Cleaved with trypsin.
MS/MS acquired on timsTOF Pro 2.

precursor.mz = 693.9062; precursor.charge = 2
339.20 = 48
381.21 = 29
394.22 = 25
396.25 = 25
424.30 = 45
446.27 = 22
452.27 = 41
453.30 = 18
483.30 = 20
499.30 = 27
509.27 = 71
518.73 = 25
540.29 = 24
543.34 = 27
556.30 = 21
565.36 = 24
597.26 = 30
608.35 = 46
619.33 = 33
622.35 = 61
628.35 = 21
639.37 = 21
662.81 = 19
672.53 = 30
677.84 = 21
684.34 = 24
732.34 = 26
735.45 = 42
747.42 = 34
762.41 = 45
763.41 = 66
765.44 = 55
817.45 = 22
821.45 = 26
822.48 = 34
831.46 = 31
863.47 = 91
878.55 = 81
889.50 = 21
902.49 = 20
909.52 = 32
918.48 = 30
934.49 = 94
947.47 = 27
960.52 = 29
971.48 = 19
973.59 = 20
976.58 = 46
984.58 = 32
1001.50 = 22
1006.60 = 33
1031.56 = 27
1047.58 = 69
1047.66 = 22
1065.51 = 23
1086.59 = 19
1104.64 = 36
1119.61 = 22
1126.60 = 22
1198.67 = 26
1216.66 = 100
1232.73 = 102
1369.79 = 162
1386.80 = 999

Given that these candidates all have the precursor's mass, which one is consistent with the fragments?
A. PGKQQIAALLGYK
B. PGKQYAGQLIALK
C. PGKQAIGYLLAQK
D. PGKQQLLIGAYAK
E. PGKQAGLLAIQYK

Which one? D, PGKQQLLIGAYAK.

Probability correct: 99%
Interpreted peaks:
381.21  y3
509.27  y5
608.35  y11-NH3++
622.35  y6
735.45  y7
878.55  b8
976.58  y9
1006.60  b10
1104.64  y10
1232.73  y11
1386.80  precursor